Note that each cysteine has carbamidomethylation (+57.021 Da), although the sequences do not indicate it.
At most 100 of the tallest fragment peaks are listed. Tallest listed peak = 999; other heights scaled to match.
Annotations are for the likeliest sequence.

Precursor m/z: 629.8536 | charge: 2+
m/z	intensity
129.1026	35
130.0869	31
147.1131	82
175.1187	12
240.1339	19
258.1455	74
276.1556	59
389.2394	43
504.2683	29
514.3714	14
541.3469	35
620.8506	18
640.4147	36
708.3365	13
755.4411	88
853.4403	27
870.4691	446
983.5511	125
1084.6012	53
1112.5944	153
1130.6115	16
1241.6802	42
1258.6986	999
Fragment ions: 147.1131 (y1) | 276.1556 (y2) | 389.2394 (y3) | 504.2683 (y4) | 541.3469 (b5) | 640.4147 (b6) | 755.4411 (b7) | 870.4691 (b8) | 983.5511 (b9) | 1112.5944 (b10) | 129.1026 (y1-H2O) | 130.0869 (y1-NH3) | 258.1455 (y2-H2O) | 853.4403 (b8-NH3) | 1084.6012 (a10) | 620.8506 (parent-H2O++) | 1258.6986 (parent)
Call: RLVTAVN[Deamidated]DIEK
Reliability: confident, 99%
Lower-ranked matches: nothing close
Elemental formula: C54H95N15O19
Calculated mass: 1257.6929 Da
Precursor mass error: -0.2 ppm
Explained intensity: 95%
Residues whose order the peaks leave open: R1-A5

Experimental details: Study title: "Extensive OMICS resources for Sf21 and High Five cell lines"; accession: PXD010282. The study's record names Spodoptera frugiperda and Trichoplusia ni. Recorded for this sample: strain: High Five; material: cells; extract: tryptic peptides, high pH reversed-phase prefractionated; method: MaxQuant Andromeda peak list, HCD FTMS. Enzyme: trypsin. The software merged each recognised isotope cluster into one peak at charge 1.